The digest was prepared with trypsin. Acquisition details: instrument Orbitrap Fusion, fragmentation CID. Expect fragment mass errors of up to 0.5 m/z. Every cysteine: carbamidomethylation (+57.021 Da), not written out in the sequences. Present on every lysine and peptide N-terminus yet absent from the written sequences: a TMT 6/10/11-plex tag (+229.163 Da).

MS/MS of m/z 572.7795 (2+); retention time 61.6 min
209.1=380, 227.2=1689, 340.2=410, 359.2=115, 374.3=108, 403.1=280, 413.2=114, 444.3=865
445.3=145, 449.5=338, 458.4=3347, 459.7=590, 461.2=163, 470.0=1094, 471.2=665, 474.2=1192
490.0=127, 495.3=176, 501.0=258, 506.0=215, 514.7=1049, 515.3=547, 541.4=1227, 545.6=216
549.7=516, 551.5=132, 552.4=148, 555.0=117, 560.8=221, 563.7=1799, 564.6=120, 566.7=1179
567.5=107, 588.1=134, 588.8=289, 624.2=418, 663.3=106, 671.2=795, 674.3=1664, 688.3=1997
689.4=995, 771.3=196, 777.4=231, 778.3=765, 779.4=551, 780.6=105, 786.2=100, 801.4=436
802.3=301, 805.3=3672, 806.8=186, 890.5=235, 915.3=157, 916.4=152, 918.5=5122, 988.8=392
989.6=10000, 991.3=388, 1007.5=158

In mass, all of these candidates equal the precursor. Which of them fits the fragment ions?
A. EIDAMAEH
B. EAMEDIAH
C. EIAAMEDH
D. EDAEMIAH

Which one? D, EDAEMIAH.

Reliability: 0.99
Annotation:
m/z 227.2: y2
m/z 340.2: y3
m/z 671.2: y6
m/z 474.2: b2
m/z 674.3: b4
m/z 805.3: b5
m/z 918.5: b6
m/z 989.6: b7
m/z 209.1: y2-H2O
m/z 777.4: a5
m/z 890.5: a6
m/z 563.7: precursor-H2O^2